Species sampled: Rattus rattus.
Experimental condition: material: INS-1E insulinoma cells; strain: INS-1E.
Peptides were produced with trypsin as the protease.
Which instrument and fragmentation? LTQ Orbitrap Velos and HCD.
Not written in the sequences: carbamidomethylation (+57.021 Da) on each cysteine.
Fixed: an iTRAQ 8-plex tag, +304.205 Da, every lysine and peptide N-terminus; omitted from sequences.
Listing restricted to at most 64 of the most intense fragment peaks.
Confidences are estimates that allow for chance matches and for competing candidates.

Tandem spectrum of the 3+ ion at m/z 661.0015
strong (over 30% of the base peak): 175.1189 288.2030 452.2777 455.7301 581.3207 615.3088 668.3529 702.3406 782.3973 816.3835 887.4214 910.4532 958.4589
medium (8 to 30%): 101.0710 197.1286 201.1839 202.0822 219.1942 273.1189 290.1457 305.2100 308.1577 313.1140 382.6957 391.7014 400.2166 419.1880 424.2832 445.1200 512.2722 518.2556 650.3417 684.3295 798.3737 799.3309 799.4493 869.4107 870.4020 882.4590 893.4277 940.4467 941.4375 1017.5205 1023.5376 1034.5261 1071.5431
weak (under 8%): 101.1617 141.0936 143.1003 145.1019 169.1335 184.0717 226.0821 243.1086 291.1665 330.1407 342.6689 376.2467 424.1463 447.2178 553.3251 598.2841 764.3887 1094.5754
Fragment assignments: 175.1189: y1 | 290.1457: y2 | 419.1880: y3 | 518.2556: y4 | 615.3088: y5 | 308.1577: y5++ | 702.3406: y6 | 816.3835: y7 | 887.4214: y8 | 958.4589: y9 | 1071.5431: y10 | 452.2777: b1 | 581.3207: b2 | 668.3529: b3 | 782.3973: b4 | 910.4532: b5 | 1023.5376: b6 | 1094.5754: b7 | 273.1189: y2-NH3 | 598.2841: y5-NH3 | 684.3295: y6-H2O | 342.6689: y6-H2O++ | 798.3737: y7-H2O | 869.4107: y8-H2O | 870.4020: y8-NH3 | 940.4467: y9-H2O | 941.4375: y9-NH3 | 650.3417: b3-H2O | 764.3887: b4-H2O | 893.4277: b5-NH3 | 424.2832: a1 | 553.3251: a2 | 882.4590: a5 | 169.1335: int. PV-CO | 184.0717: int. SN-H2O | 197.1286: int. PV | 202.0822: int. SN | 243.1086: int. NQ | 330.1407: int. SNQ | 101.0710: immonium Q | 305.2100: tag ion
First choice: FESNQLAANSPVEDR (very high, 99%)
Monoisotopic mass: 1979.9855 Da | Intensity explained: 78% | Bonds covered: 14 of 14 | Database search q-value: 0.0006 | Source protein: [Pyruvate dehydrogenase [acetyl-transferring]]-phosphatase 2, mitochondrial (Pdp2, O88484) | Residues: 110-124 | Measured neutral mass: 1979.983 Da | Order taken from the database: none